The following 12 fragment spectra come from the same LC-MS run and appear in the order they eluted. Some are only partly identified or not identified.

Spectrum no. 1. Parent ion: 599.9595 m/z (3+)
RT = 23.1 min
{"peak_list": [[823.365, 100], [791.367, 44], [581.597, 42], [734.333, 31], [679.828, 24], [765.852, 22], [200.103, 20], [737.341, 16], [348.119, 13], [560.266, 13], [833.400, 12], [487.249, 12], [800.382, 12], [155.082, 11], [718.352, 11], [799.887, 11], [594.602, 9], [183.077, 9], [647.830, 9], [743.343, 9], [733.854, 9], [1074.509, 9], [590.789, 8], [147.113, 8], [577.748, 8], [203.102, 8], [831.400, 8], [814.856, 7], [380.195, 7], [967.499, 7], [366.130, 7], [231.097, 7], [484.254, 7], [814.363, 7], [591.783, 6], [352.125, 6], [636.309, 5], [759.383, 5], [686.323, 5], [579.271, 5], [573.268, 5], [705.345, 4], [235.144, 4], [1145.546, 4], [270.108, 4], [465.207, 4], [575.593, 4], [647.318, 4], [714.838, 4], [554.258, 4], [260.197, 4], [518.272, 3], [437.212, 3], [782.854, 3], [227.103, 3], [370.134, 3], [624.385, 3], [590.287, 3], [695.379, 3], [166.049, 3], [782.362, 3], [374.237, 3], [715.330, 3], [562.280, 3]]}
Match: AQLGGPEAGK(cm)SEQPENK
Certainty: more likely than not, 70%
Marked peaks:
y1: 147.113
b2-NH3: 183.077
b2: 200.103
b10^2: 484.254
y4: 487.249
y10^2: 573.268
b7-NH3: 636.309
b13-H2O^2: 647.318
y12^2: 686.323
y13^2: 714.838
y14-H2O^2: 734.333
y14^2: 743.343
y15-NH3^2: 791.367
y15^2: 799.887
y15^2 iso1: 800.382
y7-NH3: 814.363
y7: 831.400
b10: 967.499
y9: 1074.509
y10: 1145.546

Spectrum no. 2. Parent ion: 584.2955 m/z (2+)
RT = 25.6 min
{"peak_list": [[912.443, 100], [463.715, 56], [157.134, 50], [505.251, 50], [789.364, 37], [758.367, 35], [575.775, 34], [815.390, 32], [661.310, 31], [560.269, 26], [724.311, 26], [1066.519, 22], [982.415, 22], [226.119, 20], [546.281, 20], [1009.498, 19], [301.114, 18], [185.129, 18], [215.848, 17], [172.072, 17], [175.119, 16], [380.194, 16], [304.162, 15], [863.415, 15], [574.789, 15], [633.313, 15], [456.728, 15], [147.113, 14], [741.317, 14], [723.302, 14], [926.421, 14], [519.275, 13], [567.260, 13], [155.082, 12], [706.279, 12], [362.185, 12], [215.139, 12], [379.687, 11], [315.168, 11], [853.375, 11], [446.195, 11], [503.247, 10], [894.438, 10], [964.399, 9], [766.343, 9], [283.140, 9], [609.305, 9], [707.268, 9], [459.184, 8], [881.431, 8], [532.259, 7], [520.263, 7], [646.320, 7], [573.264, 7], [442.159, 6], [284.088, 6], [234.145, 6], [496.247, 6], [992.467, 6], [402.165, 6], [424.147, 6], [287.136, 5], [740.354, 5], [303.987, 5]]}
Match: ERYATLEER with an M+1 precursor
Certainty: about even, 60%
Marked peaks:
y1: 175.119
y2-NH3: 287.136
y2: 304.162
y5-H2O^2: 315.168
y8^2: 519.275
y4: 546.281
p-H2O^2: 574.789
b7: 863.415
y7: 881.431
b8: 992.467

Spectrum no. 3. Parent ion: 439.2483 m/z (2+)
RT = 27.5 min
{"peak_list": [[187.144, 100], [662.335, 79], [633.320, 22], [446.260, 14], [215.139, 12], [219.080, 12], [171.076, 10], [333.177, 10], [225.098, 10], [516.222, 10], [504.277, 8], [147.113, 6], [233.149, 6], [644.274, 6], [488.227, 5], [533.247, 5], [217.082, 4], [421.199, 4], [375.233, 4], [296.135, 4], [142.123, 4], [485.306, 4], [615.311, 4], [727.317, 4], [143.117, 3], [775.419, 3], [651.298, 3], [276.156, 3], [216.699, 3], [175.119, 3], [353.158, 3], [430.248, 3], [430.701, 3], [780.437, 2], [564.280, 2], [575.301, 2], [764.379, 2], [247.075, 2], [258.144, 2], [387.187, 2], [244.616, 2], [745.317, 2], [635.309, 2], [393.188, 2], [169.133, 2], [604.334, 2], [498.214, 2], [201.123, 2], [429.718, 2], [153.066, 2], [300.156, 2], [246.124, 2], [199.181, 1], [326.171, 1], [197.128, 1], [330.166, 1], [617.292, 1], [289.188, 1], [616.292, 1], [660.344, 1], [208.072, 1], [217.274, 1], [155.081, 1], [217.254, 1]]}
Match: PGTHPVAAK
Certainty: more likely than not, 65%
Marked peaks:
y1: 147.113
b2: 155.081
y2-NH3: 201.123
y3: 289.188
b4: 393.188
p-H2O^2: 430.248
y5: 485.306
b7: 660.344
y8: 780.437

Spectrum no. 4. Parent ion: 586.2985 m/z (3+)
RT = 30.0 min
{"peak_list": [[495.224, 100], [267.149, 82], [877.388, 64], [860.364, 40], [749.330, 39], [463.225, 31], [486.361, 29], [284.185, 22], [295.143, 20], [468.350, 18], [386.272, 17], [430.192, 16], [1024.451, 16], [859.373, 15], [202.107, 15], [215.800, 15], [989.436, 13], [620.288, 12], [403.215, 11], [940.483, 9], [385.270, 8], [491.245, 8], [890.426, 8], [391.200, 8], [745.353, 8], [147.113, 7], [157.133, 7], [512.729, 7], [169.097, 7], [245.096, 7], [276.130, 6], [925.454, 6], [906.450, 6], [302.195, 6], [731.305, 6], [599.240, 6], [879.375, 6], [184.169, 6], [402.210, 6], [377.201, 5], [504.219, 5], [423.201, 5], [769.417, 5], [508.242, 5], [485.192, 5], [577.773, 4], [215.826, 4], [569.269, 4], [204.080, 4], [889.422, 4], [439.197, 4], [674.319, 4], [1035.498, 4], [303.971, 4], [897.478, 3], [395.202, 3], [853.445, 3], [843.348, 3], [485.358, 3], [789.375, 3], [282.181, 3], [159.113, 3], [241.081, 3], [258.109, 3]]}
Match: KIN(deam)TKFFQEENTEK
Certainty: highly likely, 85%
Could also be: KINTKFFQEENTEK with an M+1 precursor [less likely, 5%]
Formula: C78H121N19O27
Precursor error: +3.3 ppm
Marked peaks (best match):
y1: 147.113
y3: 377.201
int. FFQ: 423.201
y7-H2O^2: 430.192
y7^2: 439.197
y4: 491.245
y8-NH3^2: 504.219
y8^2: 512.729
y5: 620.288
y6: 749.330
y7-H2O: 859.373
y7-NH3: 860.364
y7: 877.388
y8: 1024.451

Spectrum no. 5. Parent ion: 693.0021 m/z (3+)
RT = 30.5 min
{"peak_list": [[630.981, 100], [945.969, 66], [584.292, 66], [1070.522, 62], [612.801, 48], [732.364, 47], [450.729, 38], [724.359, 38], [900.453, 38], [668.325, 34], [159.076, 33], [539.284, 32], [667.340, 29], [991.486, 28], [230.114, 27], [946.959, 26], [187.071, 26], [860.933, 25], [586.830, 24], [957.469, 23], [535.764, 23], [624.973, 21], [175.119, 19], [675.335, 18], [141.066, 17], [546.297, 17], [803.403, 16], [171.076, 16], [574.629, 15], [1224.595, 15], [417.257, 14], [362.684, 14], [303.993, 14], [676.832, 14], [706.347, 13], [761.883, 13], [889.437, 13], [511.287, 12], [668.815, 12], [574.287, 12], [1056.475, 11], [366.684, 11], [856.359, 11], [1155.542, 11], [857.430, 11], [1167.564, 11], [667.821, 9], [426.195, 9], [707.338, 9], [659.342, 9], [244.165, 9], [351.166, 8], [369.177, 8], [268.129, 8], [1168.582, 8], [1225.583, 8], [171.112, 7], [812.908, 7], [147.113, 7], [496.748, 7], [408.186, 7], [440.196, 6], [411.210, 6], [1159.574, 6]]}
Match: no reliable match

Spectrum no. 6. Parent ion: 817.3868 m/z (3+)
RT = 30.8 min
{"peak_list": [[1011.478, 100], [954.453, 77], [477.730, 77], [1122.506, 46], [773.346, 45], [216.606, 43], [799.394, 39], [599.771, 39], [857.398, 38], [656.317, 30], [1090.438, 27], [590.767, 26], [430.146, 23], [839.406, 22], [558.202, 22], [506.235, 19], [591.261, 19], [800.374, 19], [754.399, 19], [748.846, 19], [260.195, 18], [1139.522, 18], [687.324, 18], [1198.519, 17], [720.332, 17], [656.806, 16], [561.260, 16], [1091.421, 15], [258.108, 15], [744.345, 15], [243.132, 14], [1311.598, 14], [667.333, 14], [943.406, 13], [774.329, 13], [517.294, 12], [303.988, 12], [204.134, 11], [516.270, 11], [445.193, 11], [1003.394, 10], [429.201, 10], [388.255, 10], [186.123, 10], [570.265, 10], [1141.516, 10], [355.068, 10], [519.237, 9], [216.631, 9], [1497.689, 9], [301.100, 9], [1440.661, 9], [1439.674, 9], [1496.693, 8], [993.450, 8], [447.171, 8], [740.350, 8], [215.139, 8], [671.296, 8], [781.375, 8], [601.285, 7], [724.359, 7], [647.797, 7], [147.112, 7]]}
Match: no confident match

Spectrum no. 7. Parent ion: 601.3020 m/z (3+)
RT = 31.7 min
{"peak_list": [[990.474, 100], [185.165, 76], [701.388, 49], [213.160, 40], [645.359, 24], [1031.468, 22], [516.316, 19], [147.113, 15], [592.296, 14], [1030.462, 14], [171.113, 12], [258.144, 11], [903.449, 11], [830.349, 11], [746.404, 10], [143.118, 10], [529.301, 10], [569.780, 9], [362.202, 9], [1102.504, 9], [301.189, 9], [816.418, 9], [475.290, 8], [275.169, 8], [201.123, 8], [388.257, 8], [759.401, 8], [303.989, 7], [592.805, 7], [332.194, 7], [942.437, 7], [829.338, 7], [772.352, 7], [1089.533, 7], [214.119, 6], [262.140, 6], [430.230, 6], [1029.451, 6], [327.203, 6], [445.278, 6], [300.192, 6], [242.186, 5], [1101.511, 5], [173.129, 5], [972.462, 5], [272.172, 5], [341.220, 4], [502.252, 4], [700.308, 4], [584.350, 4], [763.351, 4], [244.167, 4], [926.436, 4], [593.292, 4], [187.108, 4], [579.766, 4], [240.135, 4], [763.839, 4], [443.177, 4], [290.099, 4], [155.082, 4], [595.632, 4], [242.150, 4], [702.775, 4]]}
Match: KLPTEN(deam)GSNNTEALNAK
Certainty: about even, 60%
Could also be: KLPTENGSN(deam)NTEALNAK [less likely, 20%]; KLPTENGSNN(deam)TEALNAK [less likely, 10%]
Marked peaks (best match):
y1: 147.113
y2-NH3: 201.123
b2: 242.186
y3: 332.194
y4: 445.278
y5: 516.316
p-NH3^3: 595.632
y6: 645.359
y7: 746.404
y15-NH3^2: 772.352
y11-NH3: 1101.511

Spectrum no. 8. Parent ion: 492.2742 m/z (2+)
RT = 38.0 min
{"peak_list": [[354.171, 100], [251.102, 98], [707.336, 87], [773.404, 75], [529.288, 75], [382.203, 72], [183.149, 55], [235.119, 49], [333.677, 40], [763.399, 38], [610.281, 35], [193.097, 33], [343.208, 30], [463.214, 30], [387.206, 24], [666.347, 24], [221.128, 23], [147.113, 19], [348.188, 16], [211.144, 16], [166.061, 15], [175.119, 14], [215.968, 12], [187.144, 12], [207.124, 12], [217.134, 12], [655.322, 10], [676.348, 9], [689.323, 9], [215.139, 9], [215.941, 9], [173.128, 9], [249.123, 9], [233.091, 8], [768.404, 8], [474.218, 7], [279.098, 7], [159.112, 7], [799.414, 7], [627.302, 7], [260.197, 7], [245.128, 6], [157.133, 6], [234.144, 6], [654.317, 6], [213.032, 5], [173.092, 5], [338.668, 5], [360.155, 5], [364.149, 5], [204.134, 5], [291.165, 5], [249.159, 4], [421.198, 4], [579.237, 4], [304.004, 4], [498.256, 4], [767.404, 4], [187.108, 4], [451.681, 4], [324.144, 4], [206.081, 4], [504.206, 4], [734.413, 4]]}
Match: unknown

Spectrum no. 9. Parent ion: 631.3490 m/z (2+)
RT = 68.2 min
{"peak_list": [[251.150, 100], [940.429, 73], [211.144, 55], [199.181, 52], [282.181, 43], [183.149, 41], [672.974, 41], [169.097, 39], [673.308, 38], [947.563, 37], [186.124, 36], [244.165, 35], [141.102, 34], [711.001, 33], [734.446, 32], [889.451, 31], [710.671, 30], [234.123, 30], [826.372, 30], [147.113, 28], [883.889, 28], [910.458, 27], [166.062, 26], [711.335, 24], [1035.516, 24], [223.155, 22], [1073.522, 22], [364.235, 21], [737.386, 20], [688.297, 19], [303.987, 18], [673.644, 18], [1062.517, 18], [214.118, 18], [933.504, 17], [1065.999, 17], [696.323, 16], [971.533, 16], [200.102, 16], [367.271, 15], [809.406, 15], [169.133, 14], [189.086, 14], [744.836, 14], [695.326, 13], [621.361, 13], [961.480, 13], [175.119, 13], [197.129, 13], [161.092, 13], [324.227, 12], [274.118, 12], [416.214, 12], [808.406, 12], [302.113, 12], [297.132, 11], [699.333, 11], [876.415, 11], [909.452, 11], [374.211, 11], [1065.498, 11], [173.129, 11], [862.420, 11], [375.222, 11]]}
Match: no confident match

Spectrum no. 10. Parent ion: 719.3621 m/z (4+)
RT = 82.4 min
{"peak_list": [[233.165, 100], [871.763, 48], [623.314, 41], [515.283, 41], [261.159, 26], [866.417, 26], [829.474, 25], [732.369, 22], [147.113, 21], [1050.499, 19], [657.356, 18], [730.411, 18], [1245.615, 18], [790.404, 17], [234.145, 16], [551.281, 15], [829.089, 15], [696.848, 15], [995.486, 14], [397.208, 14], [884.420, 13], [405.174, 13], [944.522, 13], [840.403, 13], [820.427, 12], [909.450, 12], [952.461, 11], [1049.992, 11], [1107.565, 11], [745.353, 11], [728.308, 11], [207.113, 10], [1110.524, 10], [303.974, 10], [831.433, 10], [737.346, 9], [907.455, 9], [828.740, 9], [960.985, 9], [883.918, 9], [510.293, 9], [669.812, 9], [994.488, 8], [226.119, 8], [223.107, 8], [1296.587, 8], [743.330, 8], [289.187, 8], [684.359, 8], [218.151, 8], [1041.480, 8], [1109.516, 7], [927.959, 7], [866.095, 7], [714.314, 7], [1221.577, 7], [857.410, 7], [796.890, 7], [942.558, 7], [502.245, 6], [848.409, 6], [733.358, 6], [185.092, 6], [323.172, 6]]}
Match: FIEDARVLYSSEAFPTNFRDPEAAK with an M+1 precursor
Certainty: almost certain, 99%
Formula: C130H193N33O41
Marked peaks:
y1: 147.113
y2: 218.151
a2: 233.165
b2: 261.159
y3: 289.187
y5: 515.283
y11^2: 623.314
y12^2: 696.848
b6: 732.369
y21^3: 790.404
y14^2: 796.890
y22^3: 828.740
b7: 831.433
y15^2: 840.403
y23^3: 871.763
y16^2: 883.918
y16^2 iso1: 884.420
y24^3: 909.450
b8: 944.522
b9: 1107.565
y11: 1245.615

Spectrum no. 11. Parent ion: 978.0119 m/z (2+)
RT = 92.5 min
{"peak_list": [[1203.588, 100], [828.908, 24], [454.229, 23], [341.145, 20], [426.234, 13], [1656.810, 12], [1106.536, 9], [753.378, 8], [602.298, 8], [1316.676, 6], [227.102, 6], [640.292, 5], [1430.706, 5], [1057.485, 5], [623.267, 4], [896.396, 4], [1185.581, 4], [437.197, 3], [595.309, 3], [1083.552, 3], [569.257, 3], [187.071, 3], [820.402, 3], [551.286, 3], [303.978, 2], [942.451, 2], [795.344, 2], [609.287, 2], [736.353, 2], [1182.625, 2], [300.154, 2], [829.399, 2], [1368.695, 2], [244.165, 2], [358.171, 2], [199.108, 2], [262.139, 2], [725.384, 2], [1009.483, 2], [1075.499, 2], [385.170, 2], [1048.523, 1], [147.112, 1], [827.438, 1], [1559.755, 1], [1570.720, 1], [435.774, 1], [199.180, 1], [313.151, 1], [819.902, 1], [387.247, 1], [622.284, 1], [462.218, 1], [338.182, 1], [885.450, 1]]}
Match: LITEEWVQQNYLVYR with an M+1 precursor
Certainty: more likely than not, 75%
Marked peaks:
a2: 199.180
y2: 338.182
y6: 827.438
y8: 1083.552
y9: 1182.625
y10: 1368.695

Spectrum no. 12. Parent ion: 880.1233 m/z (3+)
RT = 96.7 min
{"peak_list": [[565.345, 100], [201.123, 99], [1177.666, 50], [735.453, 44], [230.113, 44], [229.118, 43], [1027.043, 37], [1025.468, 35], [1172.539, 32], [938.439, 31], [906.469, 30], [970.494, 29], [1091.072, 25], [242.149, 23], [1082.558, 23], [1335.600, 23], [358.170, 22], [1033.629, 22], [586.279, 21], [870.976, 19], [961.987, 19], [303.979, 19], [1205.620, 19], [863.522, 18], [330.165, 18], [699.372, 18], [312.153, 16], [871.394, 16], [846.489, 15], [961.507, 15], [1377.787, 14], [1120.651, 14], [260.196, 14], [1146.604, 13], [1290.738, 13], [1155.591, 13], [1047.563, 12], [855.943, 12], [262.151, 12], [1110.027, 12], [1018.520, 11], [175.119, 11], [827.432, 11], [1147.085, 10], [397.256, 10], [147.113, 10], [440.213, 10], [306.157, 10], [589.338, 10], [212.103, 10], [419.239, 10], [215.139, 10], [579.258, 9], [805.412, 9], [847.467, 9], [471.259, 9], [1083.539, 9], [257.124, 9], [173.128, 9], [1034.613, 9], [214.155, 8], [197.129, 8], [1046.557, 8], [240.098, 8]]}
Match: none found

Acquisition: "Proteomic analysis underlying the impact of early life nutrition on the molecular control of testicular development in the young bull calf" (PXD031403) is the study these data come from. Sample species: Bos taurus. Conditions of this sample: material: testes parenchyma. The enzyme used for digestion was trypsin. The spectra come from Q Exactive, and fragmentation was by HCD.